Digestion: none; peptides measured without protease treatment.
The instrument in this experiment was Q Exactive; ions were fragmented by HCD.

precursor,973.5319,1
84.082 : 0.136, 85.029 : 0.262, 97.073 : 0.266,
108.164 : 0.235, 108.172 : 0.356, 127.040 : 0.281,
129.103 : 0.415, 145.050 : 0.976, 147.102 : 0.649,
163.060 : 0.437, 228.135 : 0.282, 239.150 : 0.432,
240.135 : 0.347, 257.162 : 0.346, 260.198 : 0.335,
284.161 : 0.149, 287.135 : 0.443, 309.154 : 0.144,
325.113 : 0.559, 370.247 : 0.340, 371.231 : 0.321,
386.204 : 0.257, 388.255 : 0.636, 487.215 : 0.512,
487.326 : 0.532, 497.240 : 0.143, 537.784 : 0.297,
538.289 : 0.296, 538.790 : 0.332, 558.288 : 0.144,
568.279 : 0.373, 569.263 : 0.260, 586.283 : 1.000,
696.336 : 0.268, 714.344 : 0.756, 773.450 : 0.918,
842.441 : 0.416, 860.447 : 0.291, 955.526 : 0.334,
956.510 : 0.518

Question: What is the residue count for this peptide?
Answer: Its length is 9 residues.

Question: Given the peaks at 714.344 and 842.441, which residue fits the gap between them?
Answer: A residue mass of 128.095, that of lysine (K), matches the observed gap of 128.097.

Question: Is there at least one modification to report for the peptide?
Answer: No, none to report.

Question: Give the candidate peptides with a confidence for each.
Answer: AETGQVQKI - 98%

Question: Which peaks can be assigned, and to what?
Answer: 84.082 imm(K-NH3); 228.135 int(QV); 257.162 int(QK); 260.198 y2; 287.135 int(TGQ); 370.247 y3-H2O; 386.204 int(TGQV); 388.255 y3; 487.215 b5; 487.326 y4; 558.288 a6; 568.279 b6-H2O; 569.263 b6-NH3; 586.283 b6; 696.336 b7-H2O; 714.344 b7; 773.450 y7; 842.441 b8; 955.526 parent-H2O; 956.510 parent-NH3